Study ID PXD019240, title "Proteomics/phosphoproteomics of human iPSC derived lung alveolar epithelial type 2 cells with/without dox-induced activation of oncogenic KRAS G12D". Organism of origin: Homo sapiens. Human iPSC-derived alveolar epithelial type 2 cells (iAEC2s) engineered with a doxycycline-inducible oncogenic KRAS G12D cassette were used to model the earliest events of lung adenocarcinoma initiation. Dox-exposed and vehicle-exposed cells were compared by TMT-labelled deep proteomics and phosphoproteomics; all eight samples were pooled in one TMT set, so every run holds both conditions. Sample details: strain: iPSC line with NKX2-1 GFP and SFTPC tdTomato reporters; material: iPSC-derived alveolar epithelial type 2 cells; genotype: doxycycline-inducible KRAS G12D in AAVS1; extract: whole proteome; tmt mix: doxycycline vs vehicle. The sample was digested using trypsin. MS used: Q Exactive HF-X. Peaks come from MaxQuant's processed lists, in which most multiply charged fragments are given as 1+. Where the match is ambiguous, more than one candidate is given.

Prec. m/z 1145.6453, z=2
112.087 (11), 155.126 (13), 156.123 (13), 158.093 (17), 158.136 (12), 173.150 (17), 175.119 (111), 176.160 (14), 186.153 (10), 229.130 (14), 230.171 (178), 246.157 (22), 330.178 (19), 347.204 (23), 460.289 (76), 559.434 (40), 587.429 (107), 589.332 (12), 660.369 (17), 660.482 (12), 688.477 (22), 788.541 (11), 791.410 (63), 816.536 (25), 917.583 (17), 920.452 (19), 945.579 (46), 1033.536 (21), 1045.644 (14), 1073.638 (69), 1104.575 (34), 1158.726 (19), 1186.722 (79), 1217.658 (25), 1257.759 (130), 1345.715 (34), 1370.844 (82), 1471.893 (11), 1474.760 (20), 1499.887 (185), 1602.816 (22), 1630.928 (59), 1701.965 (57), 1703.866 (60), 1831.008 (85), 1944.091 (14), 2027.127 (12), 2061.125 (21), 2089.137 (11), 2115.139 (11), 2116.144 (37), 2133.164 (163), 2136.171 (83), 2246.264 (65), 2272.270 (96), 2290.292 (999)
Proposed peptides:
- (tmt)-K(tmt)TQEQLALEMAELTAR, 99%
PTMs: a TMT 6/10/11-plex tag on the N-terminus and a TMT 6/10/11-plex tag on K1
Elemental formula: C93[13C]8H174N24[15N]2O31S
Theoretical neutral mass: 2289.2768 Da
Precursor mass error: -0.3 ppm
Matched intensity: 84%
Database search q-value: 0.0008
From protein: Moesin (MSN, P26038)
Location: 412-427
Organism: Homo sapiens
Interpreted peaks: 112.09 = R-NH3 immonium, 158.09 = y1-NH3, 175.12 = y1, 229.13 = y2-NH3, 230.17 = cleaved tag, 246.16 = y2, 330.18 = y3-NH3, 347.20 = y3, 460.29 = y4, 559.43 = a1, 587.43 = b1, 589.33 = y5, 660.37 = y6, 660.48 = a2, 688.48 = b2, 788.54 = a3, 791.41 = y7, 816.54 = b3, 917.58 = a4, 920.45 = y8, 945.58 = b4, 1033.54 = y9, 1045.64 = a5, 1073.64 = b5, 1104.58 = y10, 1158.73 = a6, 1186.72 = b6, 1217.66 = y11, 1257.76 = b7, 1345.72 = y12, 1370.84 = b8, 1471.89 = a9, 1474.76 = y13, 1499.89 = b9, 1602.82 = y14, 1630.93 = b10, 1701.97 = b11, 1703.87 = y15, 1831.01 = b12, 1944.09 = b13, 2027.13 = b14-H2O, 2290.29 = precursor